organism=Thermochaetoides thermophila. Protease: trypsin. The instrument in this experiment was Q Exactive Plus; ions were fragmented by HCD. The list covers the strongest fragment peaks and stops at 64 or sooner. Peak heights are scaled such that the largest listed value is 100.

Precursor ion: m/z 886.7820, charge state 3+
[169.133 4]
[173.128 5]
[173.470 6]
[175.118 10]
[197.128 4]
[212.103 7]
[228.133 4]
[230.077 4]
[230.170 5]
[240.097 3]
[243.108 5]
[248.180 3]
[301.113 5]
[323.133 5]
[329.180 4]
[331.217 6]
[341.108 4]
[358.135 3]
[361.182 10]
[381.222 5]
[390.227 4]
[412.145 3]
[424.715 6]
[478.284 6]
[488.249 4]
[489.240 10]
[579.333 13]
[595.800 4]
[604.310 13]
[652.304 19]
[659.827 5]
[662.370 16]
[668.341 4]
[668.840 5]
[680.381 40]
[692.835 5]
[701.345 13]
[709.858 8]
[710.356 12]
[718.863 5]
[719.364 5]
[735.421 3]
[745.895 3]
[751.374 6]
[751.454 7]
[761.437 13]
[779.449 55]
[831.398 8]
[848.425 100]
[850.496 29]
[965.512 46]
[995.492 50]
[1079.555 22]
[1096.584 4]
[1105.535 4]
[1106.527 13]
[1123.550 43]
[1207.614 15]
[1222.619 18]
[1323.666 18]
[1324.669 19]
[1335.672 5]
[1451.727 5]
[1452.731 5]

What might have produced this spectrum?
[TMT6plex]-TFTTVADNQQTVQFPVYQGER
Estimated confidence: 99%

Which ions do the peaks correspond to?
169.133  int. PV-CO
175.118  y1
197.128  int. PV
228.133  int. VQ
230.077  int. DN
230.170  tag ion
243.108  int. NQ
301.113  int. ADN
329.180  int. QTV
331.217  b1
358.135  int. DNQ
361.182  y3
424.715  y7++
478.284  b2
488.249  int. PVYQ
489.240  y4
579.333  b3
652.304  y5
662.370  b4-H2O
680.381  b4
751.374  y6
751.454  a5
761.437  b5-H2O
779.449  b5
831.398  y7-NH3
848.425  y7
965.512  b7
995.492  y8
1079.555  b8
1105.535  y9-H2O
1106.527  y9-NH3
1123.550  y9
1207.614  b9
1222.619  y10
1323.666  y11
1324.669  y11 M+1
1335.672  b10
1451.727  y12
1452.731  y12 M+1

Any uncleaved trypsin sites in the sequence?
It has none.

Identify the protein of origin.
Ribosome-associated molecular chaperone SSB1 (SSB1, G0SCU5, Chaetomium thermophilum), residues 432 to 452.